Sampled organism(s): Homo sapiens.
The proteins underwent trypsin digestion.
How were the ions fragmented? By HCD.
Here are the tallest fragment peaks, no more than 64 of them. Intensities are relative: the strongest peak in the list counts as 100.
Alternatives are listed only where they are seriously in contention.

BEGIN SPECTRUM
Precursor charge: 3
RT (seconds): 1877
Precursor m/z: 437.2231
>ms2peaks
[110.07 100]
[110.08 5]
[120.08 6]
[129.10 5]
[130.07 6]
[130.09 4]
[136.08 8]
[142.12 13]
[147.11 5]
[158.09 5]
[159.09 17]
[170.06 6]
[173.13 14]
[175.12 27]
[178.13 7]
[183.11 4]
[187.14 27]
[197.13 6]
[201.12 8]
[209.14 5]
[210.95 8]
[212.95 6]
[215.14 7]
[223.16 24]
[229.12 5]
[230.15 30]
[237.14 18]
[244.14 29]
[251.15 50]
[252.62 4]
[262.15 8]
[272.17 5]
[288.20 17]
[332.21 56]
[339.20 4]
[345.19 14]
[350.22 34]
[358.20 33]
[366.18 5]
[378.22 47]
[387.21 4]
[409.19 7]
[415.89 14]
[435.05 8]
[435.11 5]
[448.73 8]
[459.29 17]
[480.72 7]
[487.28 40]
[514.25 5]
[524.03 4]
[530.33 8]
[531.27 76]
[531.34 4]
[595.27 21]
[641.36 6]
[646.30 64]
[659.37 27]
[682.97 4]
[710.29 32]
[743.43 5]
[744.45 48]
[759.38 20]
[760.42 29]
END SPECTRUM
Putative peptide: HLVHLDWM(ox)SR
Confidence in the match: almost certain
Formula: C58H88N18O15S
Calculated mass: 1308.6397 Da
Share of listed intensity explained: 65%
Protein match: DmX-like protein 1 (DMXL1, Q9Y485)
Position in protein: 1138-1147
Order taken from the database: H1-L2
Peak labels: y1 = 175.12, y2 = 262.15, y3 = 409.19, y4 = 595.27, y5 = 710.29, y7^2 = 480.72, b2 = 251.15, b3 = 350.22, b4 = 487.28, b4^2 = 244.14, b6^2 = 358.20, y1-NH3 = 158.09, y3-CH4SO = 345.19, y4-CH4SO = 531.27, y5-CH4SO = 646.30, y6-CH4SO = 759.38, y7-CH4SO^2 = 448.73, b3-H2O = 332.21, a2 = 223.16, a4 = 459.29, precursor-CH4SO^3 = 415.89, internal LD-CO = 201.12, internal VH-CO = 209.14, internal LD = 229.12, internal VH = 237.14, internal HLD = 366.18, H immonium = 110.07, W immonium = 159.09